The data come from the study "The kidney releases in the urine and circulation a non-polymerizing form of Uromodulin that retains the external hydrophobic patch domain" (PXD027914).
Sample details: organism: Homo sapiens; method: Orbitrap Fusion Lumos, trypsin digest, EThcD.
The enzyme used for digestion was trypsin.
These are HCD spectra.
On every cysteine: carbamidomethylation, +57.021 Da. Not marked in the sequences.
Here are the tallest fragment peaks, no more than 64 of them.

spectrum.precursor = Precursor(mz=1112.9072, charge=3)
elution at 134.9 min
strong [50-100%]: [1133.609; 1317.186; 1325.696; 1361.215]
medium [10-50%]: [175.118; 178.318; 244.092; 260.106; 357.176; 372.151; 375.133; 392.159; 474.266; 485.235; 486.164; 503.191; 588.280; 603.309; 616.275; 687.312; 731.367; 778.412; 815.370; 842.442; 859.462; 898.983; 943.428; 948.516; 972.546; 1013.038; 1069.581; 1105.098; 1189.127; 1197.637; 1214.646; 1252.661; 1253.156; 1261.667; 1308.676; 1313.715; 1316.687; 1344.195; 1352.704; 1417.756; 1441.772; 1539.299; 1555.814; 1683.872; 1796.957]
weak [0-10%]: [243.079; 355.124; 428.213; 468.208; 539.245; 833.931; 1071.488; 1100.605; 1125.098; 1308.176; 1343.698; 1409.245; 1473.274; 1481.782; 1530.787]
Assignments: y1 +R = 175.118; y4 +GLE = 474.266; y5 +E = 603.309; y6 +Q = 731.367; y7 +K = 859.462; y8 +L = 972.546; y9 +Q = 1100.605; y10 +N = 1214.646; y11 +V = 1313.715; y12 +Q = 1441.772; y13 +N = 1555.814; y13++ = 778.412; y14 +Q = 1683.872; y14++ = 842.442; y15 +L = 1796.957; y15++ = 898.983; y16++ +V = 948.516; y17++ +E = 1013.038; y18++ +I = 1069.581; y19++ +A = 1105.098; y20++ +G = 1133.609; y21++ +Q = 1197.637; y22++ +Q = 1261.667; y23++ +Q = 1325.696; y24++ +A = 1361.215; y25++ +L = 1417.756; y26++ +Q = 1481.782; y27++ +D = 1539.299; b2 +MQ = 260.106; b3 +D = 375.133; b4 +Q = 503.191; b5 +L = 616.275; b6 +A = 687.312; b7 +Q = 815.370; b8 +Q = 943.428; b9 +Q = 1071.488; y14-NH3++ = 833.931; y20-NH3++ = 1125.098; y21-NH3++ = 1189.127; y22-H2O++ = 1252.661; y22-NH3++ = 1253.156; y23-H2O++ = 1316.687; y23-NH3++ = 1317.186; y24-NH3++ = 1352.704; y25-NH3++ = 1409.245; y26-NH3++ = 1473.274; y27-NH3++ = 1530.787; b2-NH3 = 243.079; b4-NH3 = 486.164; a5 = 588.280; int(QD) = 244.092; int(DQL) = 357.176; int(QDQ) = 372.151; int(DQLA) = 428.213; int(QDQL) = 485.235
Peptide: MQDQLAQQQGAIEVLQNQVNQLKQEGLER
Confidence: 0.50
Could also be: MQDQIAQQQGAIEVLQNQVNQLKQEGLER (0.50)
Measured neutral mass: 3335.700 Da